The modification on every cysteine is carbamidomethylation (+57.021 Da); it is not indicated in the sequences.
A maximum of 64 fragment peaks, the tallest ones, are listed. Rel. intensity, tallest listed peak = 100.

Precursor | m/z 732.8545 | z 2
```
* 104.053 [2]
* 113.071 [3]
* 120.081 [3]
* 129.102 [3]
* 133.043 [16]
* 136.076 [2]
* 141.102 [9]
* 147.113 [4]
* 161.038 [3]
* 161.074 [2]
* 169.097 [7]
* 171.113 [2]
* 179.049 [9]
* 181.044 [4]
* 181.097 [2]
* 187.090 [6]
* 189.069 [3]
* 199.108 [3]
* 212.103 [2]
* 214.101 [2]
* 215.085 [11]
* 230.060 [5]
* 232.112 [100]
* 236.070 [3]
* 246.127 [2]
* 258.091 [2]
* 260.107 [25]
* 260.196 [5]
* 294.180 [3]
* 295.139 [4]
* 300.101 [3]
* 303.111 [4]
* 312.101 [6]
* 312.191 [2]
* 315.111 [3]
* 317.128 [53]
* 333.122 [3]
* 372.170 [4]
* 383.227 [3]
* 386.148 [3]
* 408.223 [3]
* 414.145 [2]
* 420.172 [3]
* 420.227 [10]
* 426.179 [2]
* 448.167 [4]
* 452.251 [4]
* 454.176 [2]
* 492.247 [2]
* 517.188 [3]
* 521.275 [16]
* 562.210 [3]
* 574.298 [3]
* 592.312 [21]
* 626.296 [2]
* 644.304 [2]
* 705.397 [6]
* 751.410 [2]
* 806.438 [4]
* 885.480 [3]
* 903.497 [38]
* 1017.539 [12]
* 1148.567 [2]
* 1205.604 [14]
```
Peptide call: CVGMNPTIATCLK (confidence 0.99)
Precursor mass error: +0.7 ppm; Bonds covered: 11 of 12; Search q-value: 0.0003; Residues whose order the peaks leave open: C1-V2
Fragment annotation: 232.112 -> a2, 317.128 -> b3, 903.497 -> y8, 260.107 -> b2, 592.312 -> y5, 521.275 -> y4, 133.043 -> a1, 1205.604 -> y11, 1017.539 -> y9, 420.227 -> y3, 705.397 -> y6, 260.196 -> y2, 448.167 -> b4, 452.251 -> y8(2+), 147.113 -> y1, 806.438 -> y7, 303.111 -> internal GMN, 885.480 -> y8-H2O, 129.102 -> y1-H2O, 420.172 -> a4, 199.108 -> internal PT, 294.180 -> internal PTI-H2O, 574.298 -> y5-H2O, 383.227 -> internal PTIA, 333.122 -> internal ATC, 562.210 -> b5, 315.111 -> internal ATC-H2O, 189.069 -> internal GM, 212.103 -> internal NP, 1148.567 -> y10, 171.113 -> internal PT-CO, 312.191 -> internal PTI, 104.053 -> imm M, 644.304 -> internal PTIATC, 161.074 -> internal GM-CO, 181.097 -> internal PT-H2O

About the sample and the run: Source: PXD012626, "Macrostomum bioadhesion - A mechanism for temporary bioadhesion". The sample is from Macrostomum lignano. Footprint, tail tissue or PNA pull-down proteins reduced (DTT), alkylated (iodoacetamide), digested with trypsin, chymotrypsin, V8, LysC or LysN, ZipTip C18 cleanup; nano-HPLC C18 column coupled to Q Exactive. Conditions of this sample: strain: DV1. Cleavage enzyme: trypsin. MS/MS on Q Exactive, fragmentation by HCD.